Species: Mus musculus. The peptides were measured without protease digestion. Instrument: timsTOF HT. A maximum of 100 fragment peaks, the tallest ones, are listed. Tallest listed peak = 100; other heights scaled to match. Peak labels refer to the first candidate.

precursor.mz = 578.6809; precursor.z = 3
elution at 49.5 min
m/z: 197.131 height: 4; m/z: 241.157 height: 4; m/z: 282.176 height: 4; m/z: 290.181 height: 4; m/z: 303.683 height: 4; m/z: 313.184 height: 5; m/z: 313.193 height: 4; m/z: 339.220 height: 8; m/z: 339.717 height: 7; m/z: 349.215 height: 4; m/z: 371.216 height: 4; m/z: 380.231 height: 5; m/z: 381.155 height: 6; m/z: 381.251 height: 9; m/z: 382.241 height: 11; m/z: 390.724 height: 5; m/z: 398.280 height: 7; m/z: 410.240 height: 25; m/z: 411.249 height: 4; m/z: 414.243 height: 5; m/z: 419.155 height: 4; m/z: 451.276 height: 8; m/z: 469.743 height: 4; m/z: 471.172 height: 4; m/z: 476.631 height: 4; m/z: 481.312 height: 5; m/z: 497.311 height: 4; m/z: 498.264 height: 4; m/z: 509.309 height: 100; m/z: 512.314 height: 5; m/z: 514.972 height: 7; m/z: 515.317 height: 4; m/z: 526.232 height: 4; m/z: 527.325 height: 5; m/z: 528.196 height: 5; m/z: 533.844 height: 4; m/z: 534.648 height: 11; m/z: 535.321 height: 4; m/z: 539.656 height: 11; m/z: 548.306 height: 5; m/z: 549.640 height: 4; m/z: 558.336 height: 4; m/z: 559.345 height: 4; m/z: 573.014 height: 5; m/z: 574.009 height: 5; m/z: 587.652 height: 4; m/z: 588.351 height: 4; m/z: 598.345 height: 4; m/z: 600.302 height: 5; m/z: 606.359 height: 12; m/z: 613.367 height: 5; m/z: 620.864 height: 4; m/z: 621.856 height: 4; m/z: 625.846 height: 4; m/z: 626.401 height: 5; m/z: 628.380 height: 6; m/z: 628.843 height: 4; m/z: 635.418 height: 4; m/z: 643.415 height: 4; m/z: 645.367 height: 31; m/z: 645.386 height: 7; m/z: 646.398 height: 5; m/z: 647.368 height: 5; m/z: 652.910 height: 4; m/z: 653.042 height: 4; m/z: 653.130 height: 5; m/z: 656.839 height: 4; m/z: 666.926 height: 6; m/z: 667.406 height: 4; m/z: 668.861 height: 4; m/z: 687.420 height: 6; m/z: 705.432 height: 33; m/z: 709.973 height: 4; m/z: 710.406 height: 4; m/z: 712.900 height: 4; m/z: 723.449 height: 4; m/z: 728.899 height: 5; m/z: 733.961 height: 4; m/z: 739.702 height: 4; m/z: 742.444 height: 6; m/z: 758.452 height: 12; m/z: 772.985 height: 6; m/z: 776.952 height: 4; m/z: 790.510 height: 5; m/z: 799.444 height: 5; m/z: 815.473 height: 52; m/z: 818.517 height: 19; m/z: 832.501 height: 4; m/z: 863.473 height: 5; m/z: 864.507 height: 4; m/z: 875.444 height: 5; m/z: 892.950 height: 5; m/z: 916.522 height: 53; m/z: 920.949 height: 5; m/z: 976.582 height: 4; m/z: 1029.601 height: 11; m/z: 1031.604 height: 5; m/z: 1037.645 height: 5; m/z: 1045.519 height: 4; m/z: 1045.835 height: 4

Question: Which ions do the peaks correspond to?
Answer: 558.336 = y5, 645.367 = y6 +S, 758.452 = y7 +L, 815.473 = y8 +G, 916.522 = y9 +T, 1029.601 = y10 +L, 613.367 = y12^2 +PV, 197.131 = b2 +VP, 381.251 = b4 +AI, 509.309 = b5 +Q, 606.359 = b6 +P, 705.432 = b7 +V, 818.517 = b8 +L, 976.582 = b10 +TG, 723.449 = b14^2, 772.985 = b15^2 +V, 371.216 = y7-NH3^2, 588.351 = b6-H2O, 687.420 = b7-H2O, 481.312 = a5, 573.014 = precursor-NH3^3, 410.240 = int PAIQ, 414.243 = int GLSR

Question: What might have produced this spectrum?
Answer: VPAIQPVLTGLSRIVNG
Match confidence: 99%

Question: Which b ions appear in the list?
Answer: b2, b4, b5, b6, b7, b8, b10, b14 and b15.

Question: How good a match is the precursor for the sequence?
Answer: Calculation gives m/z 578.6806, hence an error of +0.5 ppm.

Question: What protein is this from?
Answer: Chymotrypsinogen B (Ctrb1, Q9CR35), residues 21 to 37.

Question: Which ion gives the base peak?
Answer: The signal at m/z 509.309 is annotated b5: the first 5 residues (VPAIQ), charge 1+.